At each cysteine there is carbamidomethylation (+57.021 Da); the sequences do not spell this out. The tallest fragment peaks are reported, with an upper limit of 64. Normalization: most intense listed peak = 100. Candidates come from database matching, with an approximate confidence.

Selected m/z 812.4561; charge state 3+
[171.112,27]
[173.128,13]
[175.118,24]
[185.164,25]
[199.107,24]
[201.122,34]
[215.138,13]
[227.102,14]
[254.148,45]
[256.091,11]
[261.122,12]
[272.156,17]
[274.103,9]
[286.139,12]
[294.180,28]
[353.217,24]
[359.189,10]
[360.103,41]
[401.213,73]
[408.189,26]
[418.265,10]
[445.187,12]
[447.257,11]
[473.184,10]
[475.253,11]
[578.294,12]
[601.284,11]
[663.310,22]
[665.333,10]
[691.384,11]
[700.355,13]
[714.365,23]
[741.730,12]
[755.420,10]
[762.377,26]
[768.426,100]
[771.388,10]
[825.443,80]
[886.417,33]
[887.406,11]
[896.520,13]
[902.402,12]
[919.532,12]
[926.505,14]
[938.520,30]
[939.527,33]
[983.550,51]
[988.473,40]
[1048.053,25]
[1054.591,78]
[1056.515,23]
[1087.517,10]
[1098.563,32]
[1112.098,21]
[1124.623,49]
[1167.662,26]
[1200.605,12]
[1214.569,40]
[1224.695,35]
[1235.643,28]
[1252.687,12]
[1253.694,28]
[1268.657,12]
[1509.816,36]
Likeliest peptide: VLKDEDILGDLGLASKPTLYFK [99%]
Molecular formula: C113H183N25O34; Error: +4.3 ppm; From protein: very-long-chain enoyl-CoA reductase (MEDL_17053, A0A8S3R6L9); Location: 55-76; Taxon: Mytilus edulis; Neutral mass: 2434.346 Da
Marked peaks:
[171.112,27] [n/a]
[173.128,13] [n/a]
[175.118,24] [n/a]
[185.164,25] [a2]
[199.107,24] [n/a]
[201.122,34] [n/a]
[215.138,13] [n/a]
[227.102,14] [n/a]
[254.148,45] [n/a]
[256.091,11] [n/a]
[261.122,12] [n/a]
[272.156,17] [n/a]
[274.103,9] [n/a]
[286.139,12] [internal LGD]
[294.180,28] [y2]
[353.217,24] [n/a]
[359.189,10] [n/a]
[360.103,41] [internal DED]
[401.213,73] [n/a]
[408.189,26] [n/a]
[418.265,10] [n/a]
[445.187,12] [n/a]
[447.257,11] [n/a]
[473.184,10] [internal DEDI]
[475.253,11] [internal PTLY]
[578.294,12] [n/a]
[601.284,11] [n/a]
[663.310,22] [n/a]
[665.333,10] [n/a]
[691.384,11] [b13++]
[700.355,13] [b6]
[714.365,23] [n/a]
[741.730,12] [y20+++]
[755.420,10] [y14++]
[762.377,26] [n/a]
[768.426,100] [y6]
[771.388,10] [n/a]
[825.443,80] [b16-H2O++]
[886.417,33] [n/a]
[887.406,11] [n/a]
[896.520,13] [y7]
[902.402,12] [n/a]
[919.532,12] [n/a]
[926.505,14] [b8]
[938.520,30] [n/a]
[939.527,33] [n/a]
[983.550,51] [b9]
[988.473,40] [n/a]
[1048.053,25] [y19++]
[1054.591,78] [y9]
[1056.515,23] [n/a]
[1087.517,10] [n/a]
[1098.563,32] [b10]
[1112.098,21] [y20++]
[1124.623,49] [n/a]
[1167.662,26] [y10]
[1200.605,12] [n/a]
[1214.569,40] [n/a]
[1224.695,35] [y11]
[1235.643,28] [n/a]
[1252.687,12] [n/a]
[1253.694,28] [n/a]
[1268.657,12] [b12]
[1509.816,36] [y14]

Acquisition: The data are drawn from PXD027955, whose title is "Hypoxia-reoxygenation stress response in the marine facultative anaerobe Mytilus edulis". The biological material was derived from Mytilus edulis. Sample details: material: digestive gland mitochondria; extract: phosphoprotein enrichment; treatment: hypoxia-reoxygenation (10 min anoxia, 15 min reoxygenation). Enzyme used for proteolysis: trypsin. The instrument was Q Exactive.